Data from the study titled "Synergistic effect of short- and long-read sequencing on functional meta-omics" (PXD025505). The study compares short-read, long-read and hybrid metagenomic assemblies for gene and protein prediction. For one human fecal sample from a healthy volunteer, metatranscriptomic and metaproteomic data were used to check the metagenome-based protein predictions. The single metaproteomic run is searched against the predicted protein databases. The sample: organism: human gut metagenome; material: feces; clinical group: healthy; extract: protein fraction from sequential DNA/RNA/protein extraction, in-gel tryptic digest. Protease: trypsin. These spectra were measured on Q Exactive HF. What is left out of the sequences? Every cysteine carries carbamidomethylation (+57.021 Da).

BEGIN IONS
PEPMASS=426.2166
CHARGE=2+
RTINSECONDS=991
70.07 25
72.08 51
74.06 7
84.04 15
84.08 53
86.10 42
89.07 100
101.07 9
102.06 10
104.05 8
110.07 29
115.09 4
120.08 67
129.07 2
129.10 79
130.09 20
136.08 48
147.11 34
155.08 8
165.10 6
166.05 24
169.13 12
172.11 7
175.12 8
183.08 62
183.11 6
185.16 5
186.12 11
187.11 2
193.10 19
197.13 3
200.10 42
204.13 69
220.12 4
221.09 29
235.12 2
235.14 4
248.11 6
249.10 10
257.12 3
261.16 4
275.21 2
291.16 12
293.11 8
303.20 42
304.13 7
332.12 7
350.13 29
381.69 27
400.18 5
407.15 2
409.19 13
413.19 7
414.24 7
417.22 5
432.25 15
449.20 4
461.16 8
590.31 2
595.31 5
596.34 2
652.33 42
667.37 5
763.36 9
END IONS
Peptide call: AQGYEVGK
Match probability: 0.99
Modified residues: none; Chemical formula: C37H58N10O13; Matched intensity: 58%; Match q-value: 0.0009; Order not fixed by the main ion series: A1-Q2
Ion assignments:
129.10 y(1)-H2O
204.13 y(2)
183.08 b(2)-NH3
84.08 immonium K-NH3
72.08 immonium V
136.08 immonium Y
200.10 b(2)
303.20 y(3)
652.33 y(6)
147.11 y(1)
350.13 internal GYE
381.69 y(7)-H2O++
130.09 y(1)-NH3
432.25 y(4)
84.04 immonium E-H2O
186.12 y(2)-H2O
102.06 immonium E
101.07 immonium Q
763.36 y(7)-NH3
414.24 y(4)-H2O
172.11 a(2)
332.12 internal GYE-H2O
595.31 y(5)
449.20 internal GYEV
257.12 b(3)
187.11 y(2)-NH3